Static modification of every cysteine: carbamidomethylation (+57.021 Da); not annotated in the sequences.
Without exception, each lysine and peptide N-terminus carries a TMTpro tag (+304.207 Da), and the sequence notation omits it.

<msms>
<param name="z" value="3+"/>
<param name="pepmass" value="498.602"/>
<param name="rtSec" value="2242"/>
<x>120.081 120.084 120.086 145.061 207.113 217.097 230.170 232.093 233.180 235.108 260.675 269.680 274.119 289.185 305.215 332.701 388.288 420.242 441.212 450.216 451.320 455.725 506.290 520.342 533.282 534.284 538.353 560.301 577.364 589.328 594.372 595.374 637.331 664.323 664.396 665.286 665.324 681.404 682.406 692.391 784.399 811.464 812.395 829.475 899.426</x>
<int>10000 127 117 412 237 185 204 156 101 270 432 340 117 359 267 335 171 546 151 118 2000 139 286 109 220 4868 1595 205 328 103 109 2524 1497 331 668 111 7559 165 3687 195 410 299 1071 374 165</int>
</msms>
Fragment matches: y1 at 451.320; y2 at 538.353; y2++ at 269.680; y3 at 595.374; y4 at 682.406; y5 at 829.475; b1 at 420.242; b2 at 534.284; b3 at 665.324; b4 at 812.395; b5 at 899.426; y2-H2O at 520.342; y2-H2O++ at 260.675; y3-H2O at 577.364; y3-H2O++ at 289.185; y4-H2O at 664.396; y4-H2O++ at 332.701; y5-H2O at 811.464; a2 at 506.290; a3 at 637.331; a4 at 784.399; int SG at 145.061; int FS-CO at 207.113; int FS-H2O at 217.097; int SGS at 232.093; int FS at 235.108; F immonium at 120.081; tag ion at 305.215
Rank 1: DNMFSGSK, 99%
Modified residues: only the fixed ones
Molecular formula: C52[13C]14H106N12[15N]4O20S
Calculated mass: 1492.7841 Da
Intensity explained: 94%
Cleavages seen: 7 of 7
Observed mass: 1492.784 Da
Order not fixed by the main ion series: none

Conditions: This sample is of Mus musculus origin. Proteins were digested with trypsin. The experiment used HCD for fragmentation.